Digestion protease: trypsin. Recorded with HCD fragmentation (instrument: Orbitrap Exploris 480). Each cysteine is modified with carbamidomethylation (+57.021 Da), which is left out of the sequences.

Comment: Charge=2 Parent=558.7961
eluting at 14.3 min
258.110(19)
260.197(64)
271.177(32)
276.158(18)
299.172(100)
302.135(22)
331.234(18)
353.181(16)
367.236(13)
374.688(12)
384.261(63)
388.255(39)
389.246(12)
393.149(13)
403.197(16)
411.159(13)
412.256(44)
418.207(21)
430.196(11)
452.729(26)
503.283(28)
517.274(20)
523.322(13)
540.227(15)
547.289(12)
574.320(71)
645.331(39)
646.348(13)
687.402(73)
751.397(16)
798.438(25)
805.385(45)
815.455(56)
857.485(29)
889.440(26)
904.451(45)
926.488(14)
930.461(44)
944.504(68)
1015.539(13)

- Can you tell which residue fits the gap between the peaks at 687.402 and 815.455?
  The gap amounts to 128.053; the matching residue is glutamine (Q) at residue mass 128.059.

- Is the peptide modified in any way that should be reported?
  None to report.

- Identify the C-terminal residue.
  K, that is, lysine.

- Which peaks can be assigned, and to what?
  276.158 -> y2; 299.172 -> internal-LAN; 302.135 -> b3; 389.246 -> y3; 412.256 -> internal-LANI; 430.196 -> b4; 503.283 -> y4; 574.320 -> y5; 687.402 -> y6; 798.438 -> y7-NH3; 815.455 -> y7; 926.488 -> y8-H2O; 944.504 -> y8; 1015.539 -> y9

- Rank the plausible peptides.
  1) TAEQLANIEK: confident

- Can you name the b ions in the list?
  b3 and b4.

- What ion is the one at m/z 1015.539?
  That's y9 at m/z 1015.539, in other words the last 9 residues (AEQLANIEK), charge 1+.

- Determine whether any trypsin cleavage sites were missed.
  No missed sites.

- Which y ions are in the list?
  y2, y3, y4, y5, y6, y7, y8 and y9.